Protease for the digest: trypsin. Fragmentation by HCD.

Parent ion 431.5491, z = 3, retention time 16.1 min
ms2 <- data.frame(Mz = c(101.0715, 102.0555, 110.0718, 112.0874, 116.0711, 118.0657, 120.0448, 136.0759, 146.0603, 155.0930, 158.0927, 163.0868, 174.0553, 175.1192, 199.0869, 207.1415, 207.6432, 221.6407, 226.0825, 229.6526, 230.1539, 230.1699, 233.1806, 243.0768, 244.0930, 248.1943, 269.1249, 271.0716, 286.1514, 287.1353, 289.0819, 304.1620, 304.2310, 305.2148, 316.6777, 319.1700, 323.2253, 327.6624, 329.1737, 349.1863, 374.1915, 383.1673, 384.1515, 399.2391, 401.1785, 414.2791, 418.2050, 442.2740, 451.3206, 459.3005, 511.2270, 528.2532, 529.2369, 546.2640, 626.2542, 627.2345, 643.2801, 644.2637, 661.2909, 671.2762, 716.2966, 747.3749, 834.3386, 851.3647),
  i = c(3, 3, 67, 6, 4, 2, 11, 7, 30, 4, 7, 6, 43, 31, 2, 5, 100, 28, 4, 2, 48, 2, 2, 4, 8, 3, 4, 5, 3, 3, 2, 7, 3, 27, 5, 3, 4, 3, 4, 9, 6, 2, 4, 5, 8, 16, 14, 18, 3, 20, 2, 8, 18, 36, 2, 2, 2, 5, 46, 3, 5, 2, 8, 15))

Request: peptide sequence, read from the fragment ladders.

Neutral mass 1291.625 Da (precursor m/z 431.5491, 3+).

The y series goes from the C-terminus, and its starting value is water plus a proton (19.018):
y1 175.1192: +156.1014 = R
y2 304.1620: +129.0428 = E
y3 418.2050: +114.0430 = N
y4 546.2640: +128.0590 = Q
y5 661.2909: +115.0269 = D
y6 851.3647: +190.0738 = W(+3.99)
Final y -> MH+: 441.27 = H with the terminal +304.21

Start at 1.007 (a proton) and follow the b series from the N-terminus:
b1 442.2740: +441.2667 = H with the terminal +304.21
b? 747.3749: +305.1009 = an unassigned stretch

The matched sequence, (+304.21)-HW(+3.99)DQNER, has a theoretical mass of 1291.623 Da.

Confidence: strong
Matched peaks:
m/z 175.1192: y1
m/z 304.1620: y2
m/z 418.2050: y3
m/z 546.2640: y4
m/z 661.2909: y5
m/z 851.3647: y6
m/z 442.2740: b1
m/z 221.6407: b1(2+)
m/z 316.6777: b2(2+)
m/z 747.3749: b3
m/z 374.1915: b3(2+)
m/z 158.0927: y1-NH3
m/z 286.1514: y2-H2O
m/z 287.1353: y2-NH3
m/z 401.1785: y3-NH3
m/z 528.2532: y4-H2O
m/z 529.2369: y4-NH3
m/z 643.2801: y5-H2O
m/z 644.2637: y5-NH3
m/z 834.3386: y6-NH3
m/z 414.2791: a1
m/z 244.0930: DQ internal
m/z 101.0715: immonium Q
m/z 102.0555: immonium E
m/z 110.0718: immonium H
m/z 112.0874: immonium R-NH3
m/z 305.2148: tag ion